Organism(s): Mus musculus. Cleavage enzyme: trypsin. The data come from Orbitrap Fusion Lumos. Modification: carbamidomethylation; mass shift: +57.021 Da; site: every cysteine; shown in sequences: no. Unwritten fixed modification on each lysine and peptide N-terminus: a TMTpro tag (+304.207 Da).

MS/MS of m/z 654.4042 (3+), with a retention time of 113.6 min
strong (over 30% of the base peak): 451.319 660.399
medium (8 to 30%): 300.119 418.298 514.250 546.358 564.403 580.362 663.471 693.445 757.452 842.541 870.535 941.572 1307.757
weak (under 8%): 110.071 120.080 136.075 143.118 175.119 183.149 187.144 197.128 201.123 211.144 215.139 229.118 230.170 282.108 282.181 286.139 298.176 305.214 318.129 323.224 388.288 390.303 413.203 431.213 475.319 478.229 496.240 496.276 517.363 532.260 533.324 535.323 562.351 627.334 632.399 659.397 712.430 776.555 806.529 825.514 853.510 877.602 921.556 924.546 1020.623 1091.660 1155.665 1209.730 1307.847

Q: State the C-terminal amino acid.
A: Lysine (K).

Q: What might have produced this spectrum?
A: IGANPLAVDLLEK, 99%

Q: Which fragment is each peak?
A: {"y1 +K": 451.319, "y2 +E": 580.362, "y3 +L": 693.445, "y4 +L": 806.529, "y5 +D": 921.556, "y6 +V": 1020.623, "y7 +A": 1091.660, "b1 +I": 418.298, "b2 +G": 475.319, "b3 +A": 546.358, "b4 +N": 660.399, "b5 +P": 757.452, "b6 +L": 870.535, "b7 +A": 941.572, "b9 +VD": 1155.665, "y2-H2O": 562.351, "b6-NH3": 853.510, "b7-NH3": 924.546, "a1": 390.303, "a4": 632.399, "a6": 842.541, "int(PL-CO)": 183.149, "int(DL-CO)": 201.123, "int(PL)": 211.144, "int(DL)": 229.118, "int(PLA)": 282.181, "int(AVD)": 286.139, "int(PLAVD)": 496.276, "tag ion": 305.214}

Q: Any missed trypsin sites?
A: No missed sites.

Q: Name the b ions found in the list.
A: b1, b2, b3, b4, b5, b6, b7 and b9.

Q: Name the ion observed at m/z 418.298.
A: m/z 418.298 = b1; the first residue (I), charge 1+.

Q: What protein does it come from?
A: Mitogen-activated protein kinase 14 (Mapk14, P47811), residues 275 to 287.